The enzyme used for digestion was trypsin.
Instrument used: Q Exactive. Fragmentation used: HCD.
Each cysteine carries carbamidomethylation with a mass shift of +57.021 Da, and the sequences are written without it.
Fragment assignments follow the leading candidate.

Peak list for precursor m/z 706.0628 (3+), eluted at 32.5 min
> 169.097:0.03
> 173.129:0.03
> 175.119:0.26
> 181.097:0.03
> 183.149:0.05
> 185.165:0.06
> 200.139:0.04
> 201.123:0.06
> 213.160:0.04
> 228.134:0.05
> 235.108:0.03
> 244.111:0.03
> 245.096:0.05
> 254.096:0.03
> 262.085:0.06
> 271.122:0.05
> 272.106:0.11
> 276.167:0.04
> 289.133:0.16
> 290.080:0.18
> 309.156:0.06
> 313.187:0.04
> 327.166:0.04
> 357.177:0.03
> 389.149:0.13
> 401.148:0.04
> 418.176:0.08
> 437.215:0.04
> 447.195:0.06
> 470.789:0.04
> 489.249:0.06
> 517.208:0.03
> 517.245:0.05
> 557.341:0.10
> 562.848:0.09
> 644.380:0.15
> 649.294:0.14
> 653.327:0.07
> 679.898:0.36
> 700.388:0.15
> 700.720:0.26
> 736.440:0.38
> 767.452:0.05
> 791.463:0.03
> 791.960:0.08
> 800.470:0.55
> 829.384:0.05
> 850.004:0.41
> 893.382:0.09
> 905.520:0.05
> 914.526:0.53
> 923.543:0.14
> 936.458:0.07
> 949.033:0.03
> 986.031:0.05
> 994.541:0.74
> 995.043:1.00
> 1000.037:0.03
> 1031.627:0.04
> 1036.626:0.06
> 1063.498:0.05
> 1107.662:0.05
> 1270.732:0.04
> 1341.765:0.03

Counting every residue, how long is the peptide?
Residues: 19.

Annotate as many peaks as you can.
175.12 -> y1+ | 200.14 -> int VQ-CO | 228.13 -> int VQ | 235.11 -> int AY | 262.09 -> int CE-CO | 271.12 -> b2-H2O+ | 272.11 -> b2-NH3+ | 289.13 -> b2+ | 290.08 -> int CE | 313.19 -> int QLA | 357.18 -> int EVQ | 389.15 -> int CEV | 401.15 -> b3-NH3+ | 418.18 -> b3+ | 470.79 -> y9++ | 489.25 -> a4+ | 517.21 -> int CEVQ | 517.25 -> b4+ | 557.34 -> y5+ | 562.85 -> y11++ | 644.38 -> y12++ | 679.90 -> y13++ | 700.39 -> prec-NH3+++ | 700.72 -> prec-NH3+++ isotope | 736.44 -> y14++ | 767.45 -> y7-NH3+ | 791.46 -> y15-H2O++ | 791.96 -> y15-NH3++ | 800.47 -> y15++ | 850.00 -> y16++ | 905.52 -> y17-H2O++ | 914.53 -> y17++ | 923.54 -> y9-NH3+ | 986.03 -> y18-NH3++ | 994.54 -> y18++ | 995.04 -> y18++ isotope | 1036.63 -> y10-NH3+ | 1107.66 -> y11-NH3+ | 1270.73 -> y12-NH3+ | 1341.77 -> y13-NH3+

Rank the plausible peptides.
{"KCEVQLAYAIGVARPVSVR": "near certain"}